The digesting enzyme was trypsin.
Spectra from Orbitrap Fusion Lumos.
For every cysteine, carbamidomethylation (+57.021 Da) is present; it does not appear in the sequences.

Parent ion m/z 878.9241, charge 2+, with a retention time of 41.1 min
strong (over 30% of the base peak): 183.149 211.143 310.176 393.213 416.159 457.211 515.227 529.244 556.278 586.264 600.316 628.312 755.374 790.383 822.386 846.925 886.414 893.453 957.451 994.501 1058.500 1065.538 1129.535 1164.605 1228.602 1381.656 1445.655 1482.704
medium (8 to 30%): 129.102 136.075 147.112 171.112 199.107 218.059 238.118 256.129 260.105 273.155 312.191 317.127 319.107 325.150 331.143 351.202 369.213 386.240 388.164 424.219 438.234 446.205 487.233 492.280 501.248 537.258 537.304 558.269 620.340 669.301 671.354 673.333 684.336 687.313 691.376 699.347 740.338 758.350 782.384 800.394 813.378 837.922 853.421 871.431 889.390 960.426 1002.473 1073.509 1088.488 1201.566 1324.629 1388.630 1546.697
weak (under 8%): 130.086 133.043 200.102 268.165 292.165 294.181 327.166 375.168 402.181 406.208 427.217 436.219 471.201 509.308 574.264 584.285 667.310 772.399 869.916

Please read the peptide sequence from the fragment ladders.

Since the precursor at m/z 878.9241 has charge 2+, its neutral mass is 1755.834 Da.

y-ion series, C-terminus onward, starting at 19.018 (water plus a proton):
y1 147.112: +128.094 = K
y2 310.176: +163.064 = Y
y3 457.211: +147.035 = M(+15.99)
y4 556.278: +99.067 = V
y5 684.336: +128.058 = Q
y6 755.374: +71.038 = A
y7 886.414: +131.040 = M
y8 957.451: +71.037 = A
y9 1058.500: +101.049 = T
y10 1129.535: +71.035 = A
y11 1228.602: +99.067 = V
y12 1388.630: +160.028 = C(+57.02)
y13 1445.655: +57.025 = G
y14 1546.697: +101.042 = T
Last y ion to whole peptide (MH+): 210.14 = tentatively L/I + P, order unknown

b ions: N-terminus first, starting mass one proton (1.007):
b2 211.143: +210.136 = tentatively L/I + P, order unknown
b3 312.191: +101.048 = T
b4 369.213: +57.022 = G
b5 529.244: +160.031 = C(+57.02)
b6 628.312: +99.068 = V
b7 699.347: +71.035 = A
b8 800.394: +101.047 = T
b9 871.431: +71.037 = A
b10 1002.473: +131.042 = M
b11 1073.509: +71.036 = A
b12 1201.566: +128.057 = Q

The steps fix <210.136>TGCVATAMAQVM[Oxidation]YK, where a mass stands for residues that they leave open.

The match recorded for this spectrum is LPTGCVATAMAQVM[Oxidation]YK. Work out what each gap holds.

LP accounts for the 210.136 gap (calc. 210.137).
The peptide's calculated mass is 1755.836 Da.

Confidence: 99%
Peaks accounted for:
y10: 1129.535
y10-CH4SO: 1065.538
y3: 457.211
y9-CH4SO: 994.501
y9: 1058.500
y15^2: 822.386
y8: 957.451
precursor-CH4SO^2: 846.925
a2: 183.149
y2: 310.176
y7: 886.414
internal PTGC: 416.159
internal PTGCV: 515.227
b2: 211.143
y4: 556.278
a6: 600.316
y6: 755.374
y13-CH4SO: 1381.656
y11: 1228.602
y11-CH4SO: 1164.605
b6: 628.312
internal PTGCVA: 586.264
y13: 1445.655
y8-CH4SO: 893.453
y14-CH4SO: 1482.704
y3-CH4SO: 393.213
y15-CH4SO^2: 790.383
b5: 529.244
y14: 1546.697
internal GCVA: 388.164
y6-CH4SO: 691.376
b10: 1002.473
b3: 312.191
y4-CH4SO: 492.280
internal PT: 199.107
b9: 871.431
y5: 684.336
internal PTG: 256.129
b7: 699.347
b12: 1201.566
a5: 501.248
internal VA: 171.112
b11: 1073.509
y1: 147.112
b4: 369.213
y12-CH4SO: 1324.629
y1-H2O: 129.102
a7: 671.354
internal PTG-H2O: 238.118
y5-CH4SO: 620.340
internal TGC: 319.107
internal CVA: 331.143
y12: 1388.630
Y immonium: 136.075
internal GCV: 317.127
b8: 800.394
b8-H2O: 782.384
internal GC: 218.059
internal CV: 260.105
b4-H2O: 351.202
b9-H2O: 853.421
y15-H2O^2: 813.378
internal AQVM[Oxidation]: 446.205
internal AQ: 200.102
y1-NH3: 130.086
y2-H2O: 292.165
precursor-H2O^2: 869.916
internal QVM[Oxidation]: 375.168
y5-NH3: 667.310
C(cam) immonium: 133.043
internal AMAQ: 402.181
a8: 772.399
b3-H2O: 294.181